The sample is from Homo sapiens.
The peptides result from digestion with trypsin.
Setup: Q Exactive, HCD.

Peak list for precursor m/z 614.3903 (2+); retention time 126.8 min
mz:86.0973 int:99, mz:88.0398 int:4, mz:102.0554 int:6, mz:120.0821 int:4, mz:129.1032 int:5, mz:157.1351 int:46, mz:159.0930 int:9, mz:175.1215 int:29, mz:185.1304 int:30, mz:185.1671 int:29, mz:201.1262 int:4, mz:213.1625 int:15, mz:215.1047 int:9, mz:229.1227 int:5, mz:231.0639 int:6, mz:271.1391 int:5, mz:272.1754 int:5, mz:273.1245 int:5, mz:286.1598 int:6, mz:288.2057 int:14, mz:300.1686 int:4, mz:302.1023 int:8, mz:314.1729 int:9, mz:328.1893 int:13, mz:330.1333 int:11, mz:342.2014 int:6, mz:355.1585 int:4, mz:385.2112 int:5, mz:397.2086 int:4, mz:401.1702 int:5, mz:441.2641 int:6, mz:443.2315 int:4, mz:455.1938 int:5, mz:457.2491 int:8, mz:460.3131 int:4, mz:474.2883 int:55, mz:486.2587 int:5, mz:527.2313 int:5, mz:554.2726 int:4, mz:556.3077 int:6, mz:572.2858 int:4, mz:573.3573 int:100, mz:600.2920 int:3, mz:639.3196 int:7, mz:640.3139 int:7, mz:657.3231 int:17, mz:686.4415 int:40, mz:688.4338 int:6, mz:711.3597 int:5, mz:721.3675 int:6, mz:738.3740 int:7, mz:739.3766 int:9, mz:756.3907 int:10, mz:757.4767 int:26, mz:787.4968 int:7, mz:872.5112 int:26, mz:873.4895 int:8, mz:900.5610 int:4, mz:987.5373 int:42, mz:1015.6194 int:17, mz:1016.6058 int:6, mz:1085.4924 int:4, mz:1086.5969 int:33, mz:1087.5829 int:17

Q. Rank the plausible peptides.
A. VLDLVEVLVTK
Reliability: near certain
Other contenders: none close

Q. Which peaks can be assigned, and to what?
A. 86.10: imm. L/I, 88.04: imm. D, 102.06: imm. E, 129.10: y1-H2O, 185.17: a2, 213.16: b2, 328.19: b3, 441.26: b4, 460.31: y4, 688.43: y6, 787.50: y7, 900.56: y8, 1015.62: y9

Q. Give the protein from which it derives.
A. Myb-binding protein 1A (MYBBP1A, Q9BQG0), residues 828 to 838.

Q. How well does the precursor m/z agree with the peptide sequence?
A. Calculation gives m/z 614.3816, hence an error of +14.2 ppm.